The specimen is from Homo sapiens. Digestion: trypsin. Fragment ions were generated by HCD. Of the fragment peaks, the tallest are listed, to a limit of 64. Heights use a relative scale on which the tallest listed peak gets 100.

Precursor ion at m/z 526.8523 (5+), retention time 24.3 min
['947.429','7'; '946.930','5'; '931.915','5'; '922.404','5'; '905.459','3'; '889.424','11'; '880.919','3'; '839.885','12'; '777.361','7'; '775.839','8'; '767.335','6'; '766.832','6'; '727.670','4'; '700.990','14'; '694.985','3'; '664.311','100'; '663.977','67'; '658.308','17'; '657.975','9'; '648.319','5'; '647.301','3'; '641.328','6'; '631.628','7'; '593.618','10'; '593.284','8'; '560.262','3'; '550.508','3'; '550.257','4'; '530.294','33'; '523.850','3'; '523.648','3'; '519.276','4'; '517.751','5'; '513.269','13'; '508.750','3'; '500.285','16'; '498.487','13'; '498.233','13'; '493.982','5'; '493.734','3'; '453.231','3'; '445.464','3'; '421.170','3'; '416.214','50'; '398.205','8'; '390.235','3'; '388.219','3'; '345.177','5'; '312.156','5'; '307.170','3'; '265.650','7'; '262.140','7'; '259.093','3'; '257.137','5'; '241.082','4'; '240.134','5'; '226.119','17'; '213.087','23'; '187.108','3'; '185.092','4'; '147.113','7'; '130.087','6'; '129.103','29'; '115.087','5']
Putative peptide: KTDAPQPDVKEEEEEKEEEKDK (0.99)
PTMs: none
Error: +0.3 ppm
Intensity explained: 73%
Bond coverage: 16 of 21
Neutral mass: 2629.225 Da
Annotation: 129.103 (y1-H2O); 130.087 (y1-NH3); 147.113 (y1); 185.092 (internal PD-CO); 187.108 (y3-NH3++); 213.087 (internal PD); 226.119 (internal PQ); 241.082 (internal EE-H2O); 257.137 (b5++); 259.093 (internal EE); 262.140 (y2); 312.156 (b6-H2O++); 345.177 (b3); 388.219 (a4); 390.235 (y3); 398.205 (b4-H2O); 416.214 (b4); 453.231 (y7++); 508.750 (y8-H2O++); 513.269 (b5); 517.751 (y8++); 519.276 (y4); 560.262 (y13+++); 593.284 (y14+++); 593.618 (y14+++ iso1); 631.628 (y15+++); 641.328 (b6); 648.319 (y5); 663.977 (y16+++); 664.311 (y16+++ iso1); 766.832 (y12-H2O++); 767.335 (y12-NH3++); 775.839 (y12++); 777.361 (y6); 839.885 (y13++); 880.919 (y14-NH3++); 889.424 (y14++); 905.459 (y7); 946.930 (y15++); 947.429 (y15++ iso1)